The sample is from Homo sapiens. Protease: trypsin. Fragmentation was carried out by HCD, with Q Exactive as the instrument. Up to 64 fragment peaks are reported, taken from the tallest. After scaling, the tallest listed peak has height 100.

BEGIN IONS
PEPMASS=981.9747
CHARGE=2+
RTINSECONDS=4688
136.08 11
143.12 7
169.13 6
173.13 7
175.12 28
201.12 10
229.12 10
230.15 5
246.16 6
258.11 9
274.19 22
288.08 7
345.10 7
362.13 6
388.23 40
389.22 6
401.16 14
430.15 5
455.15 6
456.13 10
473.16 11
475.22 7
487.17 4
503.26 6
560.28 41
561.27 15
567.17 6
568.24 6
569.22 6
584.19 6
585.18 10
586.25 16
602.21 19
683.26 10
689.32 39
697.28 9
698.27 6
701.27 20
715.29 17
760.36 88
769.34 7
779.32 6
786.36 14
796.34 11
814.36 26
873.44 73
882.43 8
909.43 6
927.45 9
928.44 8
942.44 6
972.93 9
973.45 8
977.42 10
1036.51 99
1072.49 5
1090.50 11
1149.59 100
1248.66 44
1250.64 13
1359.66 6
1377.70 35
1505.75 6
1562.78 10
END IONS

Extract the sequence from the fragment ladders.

The precursor ion (m/z 981.9747, charge 2+) has a neutral mass of 1961.935 Da.

y ladder, starting at 19.018 for water plus a proton, read from the C-terminus:
y1 175.12: +156.10 = R
y2 274.19: +99.07 = V
y3 388.23: +114.04 = N
y4 503.26: +115.03 = D
y5 560.28: +57.02 = G
y6 689.32: +129.04 = E
y7 760.36: +71.04 = A
y8 873.44: +113.08 = L/I
y9 1036.51: +163.07 = Y
y10 1149.59: +113.08 = L/I
y11 1248.66: +99.07 = V
y12 1377.70: +129.04 = E
y13 1505.75: +128.05 = Q
y14 1562.78: +57.03 = G
Going from the last y ion to the whole peptide (MH+): 400.16 = a gap, not read here

b series | from N-terminus | start H+ (1.007):
b2 229.12: +228.11 = a gap that fits D + L/I, or E + V, or M + P (order open)
b4 401.16: +172.04 = a gap that fits D + G (order open)
b6 586.25: +185.09 = a gap that fits A + N, or G + Q (order open)
b7 715.29: +129.04 = E
b8 814.36: +99.07 = V
b9 927.45: +113.09 = L/I
b10 1090.50: +163.05 = Y

These singly charged ions give only part of the sequence: {228.11}{172.04}GQEVLYLAEGDNVR. Leu and Ile weigh the same, so both are written L.

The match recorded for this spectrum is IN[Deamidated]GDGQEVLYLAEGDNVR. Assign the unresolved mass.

The gap of 228.11 is IN[Deamidated], calculated 228.111.
The gap of 172.04 is GD, calculated 172.048.
The whole peptide comes to 1961.933 Da, against 1961.935 measured.

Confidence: firm, 98%
Labelled peaks: y_1 at 175.12, y_2 at 274.19, y_3 at 388.23, y_4 at 503.26, y_5 at 560.28, y_6 at 689.32, y_7 at 760.36, y_8 at 873.44, y_9 at 1036.51, y_10 at 1149.59, y_11 at 1248.66, y_12 at 1377.70, y_13 at 1505.75, y_14 at 1562.78, b_2 at 229.12, b_4 at 401.16, b_6 at 586.25, b_7 at 715.29, b_8 at 814.36, b_9 at 927.45, b_10 at 1090.50, b_6-H2O at 568.24, b_6-NH3 at 569.22, b_7-H2O at 697.28, b_8-H2O at 796.34, b_9-H2O at 909.43, b_10-H2O at 1072.49, a_2 at 201.12, a_8 at 786.36, precursor-NH3 2+ at 973.45, int. QE at 258.11, int. N[Deamidated]GD at 288.08, int. N[Deamidated]GDG at 345.10, int. DGQE at 430.15, imm. Y at 136.08